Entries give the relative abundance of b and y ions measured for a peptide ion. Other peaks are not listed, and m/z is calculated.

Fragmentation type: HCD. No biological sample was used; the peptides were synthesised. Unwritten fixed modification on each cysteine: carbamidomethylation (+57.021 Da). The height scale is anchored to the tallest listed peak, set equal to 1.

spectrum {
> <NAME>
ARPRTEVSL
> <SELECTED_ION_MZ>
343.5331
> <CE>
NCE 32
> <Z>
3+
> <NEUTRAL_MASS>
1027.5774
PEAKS
- 132.102=0.260 <y1>
- 219.134=0.060 <y2>
- 228.146=0.090 <b2>
- 241.153=0.050 <b4^2>
- 291.677=0.060 <b5^2>
- 356.198=1.000 <b6^2>
- 405.733=0.090 <b7^2>
- 449.249=0.080 <b8^2>
- 810.458=0.020 <b7>
}

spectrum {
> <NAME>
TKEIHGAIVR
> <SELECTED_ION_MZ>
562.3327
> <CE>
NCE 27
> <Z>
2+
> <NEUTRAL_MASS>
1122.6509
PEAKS
- 175.119=0.180 <y1>
- 230.150=0.370 <b2>
- 359.193=0.320 <b3>
- 383.240=0.170 <y7^2>
- 447.761=0.260 <y8^2>
- 472.277=0.230 <b4>
- 511.809=0.210 <y9^2>
- 515.330=0.530 <y5>
- 609.336=0.220 <b5>
- 652.389=1.000 <y6>
- 765.473=0.540 <y7>
- 894.516=0.970 <y8>
- 949.547=0.100 <b9>
}

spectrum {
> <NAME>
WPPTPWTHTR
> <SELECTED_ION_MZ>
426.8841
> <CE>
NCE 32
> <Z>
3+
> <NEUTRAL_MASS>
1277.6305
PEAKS
- 175.119=0.120 <y1>
- 207.116=0.080 <y3^2>
- 257.640=0.040 <y4^2>
- 276.167=0.110 <y2>
- 284.139=0.200 <b2>
- 350.680=0.060 <y5^2>
- 399.206=0.960 <y6^2>
- 413.226=0.270 <y3>
- 449.730=0.150 <y7^2>
- 482.240=0.010 <b4>
- 498.257=0.100 <y8^2>
- 514.273=0.540 <y4>
- 546.783=0.340 <y9^2>
- 579.293=0.020 <b5>
- 700.353=0.330 <y5>
- 797.405=1.000 <y6>
- 898.453=0.160 <y7>
- 995.506=0.150 <y8>
}